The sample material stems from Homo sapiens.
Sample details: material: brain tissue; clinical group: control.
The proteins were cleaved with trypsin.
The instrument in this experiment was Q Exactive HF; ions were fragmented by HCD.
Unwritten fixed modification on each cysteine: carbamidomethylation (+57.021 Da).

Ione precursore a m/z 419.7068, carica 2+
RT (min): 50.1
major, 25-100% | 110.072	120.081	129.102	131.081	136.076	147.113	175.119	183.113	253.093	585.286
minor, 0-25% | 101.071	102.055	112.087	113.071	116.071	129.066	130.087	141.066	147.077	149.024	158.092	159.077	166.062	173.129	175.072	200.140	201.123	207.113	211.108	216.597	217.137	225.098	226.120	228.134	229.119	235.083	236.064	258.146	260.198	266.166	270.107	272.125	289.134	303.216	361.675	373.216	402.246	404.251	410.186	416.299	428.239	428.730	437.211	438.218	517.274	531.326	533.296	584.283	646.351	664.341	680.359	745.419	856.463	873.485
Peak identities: {"112.087": "R-NH3 immonium", "120.081": "F immonium", "147.077": "a2", "158.092": "y1-NH3", "175.072": "b2", "175.119": "y1", "402.246": "y3", "517.274": "y4", "664.341": "y5"}
Call: SSFDNIR
Probability: 95%
PTMs: none
Molecular formula: C35H55N11O13
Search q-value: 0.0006
Protein: Ras-related protein Rab-37 (RAB37, Q96AX2)
Taxon: Homo sapiens
Neutral mass: 837.399 Da
Likely interfering peptide: GTEVQVDDIKR (3+), giving b2 159.077, y2 303.216, y3 416.299, y4 531.326, y5 646.351, y6 745.419, y7 873.485